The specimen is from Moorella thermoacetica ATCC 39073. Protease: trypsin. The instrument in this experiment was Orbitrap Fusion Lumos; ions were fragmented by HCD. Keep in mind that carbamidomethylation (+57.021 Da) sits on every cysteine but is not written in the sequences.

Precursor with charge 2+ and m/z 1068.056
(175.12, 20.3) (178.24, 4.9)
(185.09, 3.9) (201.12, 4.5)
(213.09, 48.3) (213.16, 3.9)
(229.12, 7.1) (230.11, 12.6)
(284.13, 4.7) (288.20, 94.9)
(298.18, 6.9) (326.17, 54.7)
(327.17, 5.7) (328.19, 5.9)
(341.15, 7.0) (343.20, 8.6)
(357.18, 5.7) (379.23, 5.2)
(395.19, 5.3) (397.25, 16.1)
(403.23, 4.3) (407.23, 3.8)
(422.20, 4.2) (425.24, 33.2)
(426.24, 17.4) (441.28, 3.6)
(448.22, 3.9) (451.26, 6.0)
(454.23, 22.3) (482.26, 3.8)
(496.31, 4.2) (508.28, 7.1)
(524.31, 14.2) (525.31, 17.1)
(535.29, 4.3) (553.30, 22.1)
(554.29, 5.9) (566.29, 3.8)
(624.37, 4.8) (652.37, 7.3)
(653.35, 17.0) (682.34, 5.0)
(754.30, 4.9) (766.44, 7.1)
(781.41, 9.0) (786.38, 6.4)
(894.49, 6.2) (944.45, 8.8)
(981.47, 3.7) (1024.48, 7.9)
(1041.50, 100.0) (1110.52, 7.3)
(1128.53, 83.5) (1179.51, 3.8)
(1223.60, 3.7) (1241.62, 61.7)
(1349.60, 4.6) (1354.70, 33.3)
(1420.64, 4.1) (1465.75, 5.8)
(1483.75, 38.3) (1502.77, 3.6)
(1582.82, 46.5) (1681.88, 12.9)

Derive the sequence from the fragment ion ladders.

For the precursor at m/z 1068.056 in charge state 2+, the neutral mass is 2134.097 Da.

For the y series, read from the C-terminus and start from water plus a proton (19.018):
y1 175.12: +156.10 = R
y2 288.20: +113.08 = L/I
y3 403.23: +115.03 = D
y4 566.29: +163.06 = Y
y6 786.38: +220.09 = a gap consistent with G + Y
y8 944.45: +158.07 = a gap consistent with A + S, or G + T
y9 1041.50: +97.05 = P
y10 1128.53: +87.03 = S
y11 1241.62: +113.09 = L/I
y12 1354.70: +113.08 = L/I
y13 1483.75: +129.05 = E
y14 1582.82: +99.07 = V
y15 1681.88: +99.06 = V
Intact peptide (MH+) less the final y ion: 453.22 = an unassigned stretch

Stepping through the b ions from the N-terminus, beginning from a proton (1.007):
b? 341.15: +340.14 = an unassigned stretch
b? 454.23: +113.08 = L/I
b? 553.30: +99.07 = V
b? 652.37: +99.07 = V
b? 781.41: +129.04 = E
b? 894.49: +113.08 = L/I

That gives [340.14]LVVELLSP[158.07][220.09]YDLR; these steps do not settle the rest. L is written for L/I.

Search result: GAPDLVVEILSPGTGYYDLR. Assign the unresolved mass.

GAPD weighs 340.138, for the gap of 340.14.
GT weighs 158.069, for the gap of 158.07.
GY weighs 220.085, for the gap of 220.09.
Total: 2134.095 Da calculated, 2134.097 Da from the precursor.

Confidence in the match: confident, 99%
Assigned peaks:
* 175.12 = y1
* 185.09 = internal SP
* 201.12 = internal LS
* 213.09 = internal PD
* 213.16 = internal LV
* 229.12 = internal DL
* 284.13 = internal APD
* 288.20 = y2
* 298.18 = internal LSP
* 326.17 = internal PDL
* 328.19 = internal DLV
* 341.15 = b4
* 403.23 = y3
* 425.24 = internal PDLV
* 426.24 = a5
* 441.28 = internal LVVE
* 454.23 = b5
* 524.31 = internal PDLVV
* 525.31 = a6
* 535.29 = b6-H2O
* 553.30 = b6
* 566.29 = y4
* 624.37 = a7
* 652.37 = b7
* 653.35 = internal PDLVVE
* 781.41 = b8
* 786.38 = y6
* 894.49 = b9
* 944.45 = y8
* 1024.48 = y9-NH3
* 1041.50 = y9
* 1110.52 = y10-H2O
* 1128.53 = y10
* 1223.60 = y11-H2O
* 1241.62 = y11
* 1354.70 = y12
* 1465.75 = y13-H2O
* 1483.75 = y13
* 1582.82 = y14
* 1681.88 = y15